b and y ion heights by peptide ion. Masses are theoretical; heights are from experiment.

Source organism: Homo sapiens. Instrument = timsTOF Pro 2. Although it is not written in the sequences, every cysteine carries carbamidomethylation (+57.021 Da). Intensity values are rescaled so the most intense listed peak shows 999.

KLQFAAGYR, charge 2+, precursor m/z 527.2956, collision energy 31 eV
338.182 734 y2
370.245 624 b3
395.204 172 y3
466.241 796 y4
517.313 749 b4
537.278 640 y5
684.346 640 y6
812.405 562 y7
925.489 999 y8

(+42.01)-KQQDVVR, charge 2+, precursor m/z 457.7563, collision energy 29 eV
274.187 188 y2
373.256 92 y3
488.283 323 y4
542.257 175 b4
744.400 999 y6

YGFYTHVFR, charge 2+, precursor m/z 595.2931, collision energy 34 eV
322.187 81 y2
368.160 508 b3
421.256 250 y3
558.315 926 y4
632.271 218 b5
659.362 548 y5
822.426 999 y6
969.494 459 y7
1026.516 419 y8

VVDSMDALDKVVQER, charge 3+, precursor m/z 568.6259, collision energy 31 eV
432.220 217 y3
529.304 608 y9++
531.289 362 y4
586.817 666 y10++
587.295 898 b11++
630.357 319 y5
652.337 550 y11++
695.853 753 y12++
753.367 579 y13++
758.452 362 y6
802.901 145 y14++
873.479 999 y7
1057.600 753 y9
1172.627 290 y10
1303.667 521 y11
1390.699 507 y12